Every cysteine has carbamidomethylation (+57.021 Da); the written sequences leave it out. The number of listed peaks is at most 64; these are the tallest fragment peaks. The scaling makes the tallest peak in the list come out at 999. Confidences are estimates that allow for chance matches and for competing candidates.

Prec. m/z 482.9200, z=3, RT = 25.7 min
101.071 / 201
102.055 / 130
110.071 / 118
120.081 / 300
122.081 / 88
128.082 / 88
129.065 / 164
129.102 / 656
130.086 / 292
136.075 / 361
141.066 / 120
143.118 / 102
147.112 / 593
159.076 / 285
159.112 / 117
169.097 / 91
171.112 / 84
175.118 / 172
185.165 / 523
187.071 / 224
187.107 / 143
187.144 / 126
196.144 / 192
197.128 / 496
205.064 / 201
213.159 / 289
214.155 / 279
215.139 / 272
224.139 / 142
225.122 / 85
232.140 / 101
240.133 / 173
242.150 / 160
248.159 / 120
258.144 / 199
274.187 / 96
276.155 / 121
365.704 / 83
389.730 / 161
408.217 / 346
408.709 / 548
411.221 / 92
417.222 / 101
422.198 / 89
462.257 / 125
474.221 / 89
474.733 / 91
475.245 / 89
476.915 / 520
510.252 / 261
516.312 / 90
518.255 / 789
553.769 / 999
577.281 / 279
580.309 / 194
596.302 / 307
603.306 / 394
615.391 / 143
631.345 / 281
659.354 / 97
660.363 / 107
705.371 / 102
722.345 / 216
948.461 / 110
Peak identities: 553.769 -> y10^2, 129.102 -> y1-18, 147.112 -> y1, 408.709 -> y7-17^2, 185.165 -> int(IV-28), 476.915 -> prec-18^3, 603.306 -> y11^2, 408.217 -> y7-18^2, 596.302 -> b6-18, 130.086 -> y1-17, 213.159 -> int(IV), 159.076 -> int(SA), 214.155 -> a2, 577.281 -> y5, 510.252 -> y9^2, 187.071 -> int(AD), 101.071 -> a1, 258.144 -> y2-18, 242.150 -> b2, 187.107 -> int(VS), 224.139 -> b2-18, 102.055 -> immonium E, 462.257 -> y4, 276.155 -> y2, 141.066 -> int(SA-18), 159.112 -> int(VS-28), 948.461 -> y8, 705.371 -> y6, 417.222 -> y7^2, 411.221 -> b4-17, 169.097 -> int(VS-18), 474.733 -> y8^2, 225.122 -> b2-17
Rank 1: QIVSADQKDSVEK [high, 99%]
Modified residues: none
Formula: C60H103N17O24
Theoretical neutral mass: 1445.7362 Da
Mass error: +1.4 ppm
Bond coverage: 10 of 12
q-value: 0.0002
Precursor neutral mass: 1445.738 Da
Residues whose order the peaks leave open: Q1-I2, S10-V11

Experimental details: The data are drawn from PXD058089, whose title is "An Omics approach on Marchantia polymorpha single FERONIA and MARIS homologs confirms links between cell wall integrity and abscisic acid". The material is from Marchantia polymorpha. Conditions of this sample: run type: fraction series; material: thallus with rhizoids; pooled conditions: Tak-1, Tak-2, Mpfer-1, Mpmri-1; extract: strong cation exchange fractionation; fraction: SCX fraction 6. enzyme=trypsin. Spectra were recorded on Q Exactive Plus using HCD fragmentation.